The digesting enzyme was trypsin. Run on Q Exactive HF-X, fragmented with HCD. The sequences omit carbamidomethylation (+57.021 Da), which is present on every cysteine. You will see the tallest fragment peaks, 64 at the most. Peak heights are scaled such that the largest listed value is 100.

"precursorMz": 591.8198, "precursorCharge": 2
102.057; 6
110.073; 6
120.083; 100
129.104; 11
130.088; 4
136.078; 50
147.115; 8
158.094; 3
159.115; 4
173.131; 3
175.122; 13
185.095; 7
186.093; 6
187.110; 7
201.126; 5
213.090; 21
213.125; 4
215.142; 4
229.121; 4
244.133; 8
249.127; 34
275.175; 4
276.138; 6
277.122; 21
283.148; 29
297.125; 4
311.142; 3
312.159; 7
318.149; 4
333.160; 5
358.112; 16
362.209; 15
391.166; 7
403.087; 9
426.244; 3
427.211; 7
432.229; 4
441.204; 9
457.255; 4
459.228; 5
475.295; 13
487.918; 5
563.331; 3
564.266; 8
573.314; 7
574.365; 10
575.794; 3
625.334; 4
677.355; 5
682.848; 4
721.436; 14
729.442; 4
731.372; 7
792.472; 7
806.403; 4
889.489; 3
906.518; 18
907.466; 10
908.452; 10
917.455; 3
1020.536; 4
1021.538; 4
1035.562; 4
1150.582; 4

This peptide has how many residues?
10 residues in total.

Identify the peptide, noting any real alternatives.
1) FENAFVLSQK	99%

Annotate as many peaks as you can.
y1 at 147.115, y2 at 275.175, y3 at 362.209, y4 at 475.295, y5 at 574.365, y6 at 721.436, y7 at 792.472, y8 at 906.518, y9 at 1035.562, b2 at 277.122, b3 at 391.166, y1-H2O at 129.104, y1-NH3 at 130.088, y8-NH3 at 889.489, a2 at 249.127, int LS-CO at 173.131, int LS at 201.126, int NAF at 333.160, int NAFV at 432.229, Imm-E at 102.057, Imm-F at 120.083
Probably mixed in: YFPDVEITELHHDR [z=3] - y1 at 175.122, b2 at 311.142, y3 at 427.211, y5 at 677.355, y6 at 806.403, y8 at 1020.536